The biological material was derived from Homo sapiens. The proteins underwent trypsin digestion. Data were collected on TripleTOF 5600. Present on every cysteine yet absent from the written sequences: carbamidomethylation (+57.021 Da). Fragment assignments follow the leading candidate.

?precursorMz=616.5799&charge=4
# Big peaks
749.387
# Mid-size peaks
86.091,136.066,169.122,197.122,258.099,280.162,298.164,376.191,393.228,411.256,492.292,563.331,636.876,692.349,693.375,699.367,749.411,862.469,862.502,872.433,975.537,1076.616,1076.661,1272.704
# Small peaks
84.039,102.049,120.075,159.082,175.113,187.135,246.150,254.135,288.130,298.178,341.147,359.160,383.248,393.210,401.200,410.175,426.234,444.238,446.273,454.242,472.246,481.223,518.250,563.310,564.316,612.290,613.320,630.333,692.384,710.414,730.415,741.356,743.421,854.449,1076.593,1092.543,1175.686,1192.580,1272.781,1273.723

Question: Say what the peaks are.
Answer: 288.130 (b2), 298.178 (int PVT), 376.191 (y3-NH3), 393.228 (y3), 454.242 (b4-H2O), 492.292 (y4), 563.331 (y5), 630.333 (b6), 636.876 (y12^2+), 692.384 (y6), 743.421 (b7), 749.387 (y7), 854.449 (b8-H2O), 862.469 (y8), 1076.616 (y10), 1092.543 (b10), 1175.686 (y11)

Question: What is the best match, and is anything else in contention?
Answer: WTAISALEYGVPVTLIGEAVFAR
ID confidence: almost certain, 99%
Other possibilities: -

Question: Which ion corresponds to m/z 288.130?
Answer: m/z 288.130 corresponds to b2, i.e. the first 2 residues (WT), charge 1+.

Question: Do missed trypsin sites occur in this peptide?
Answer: No, none.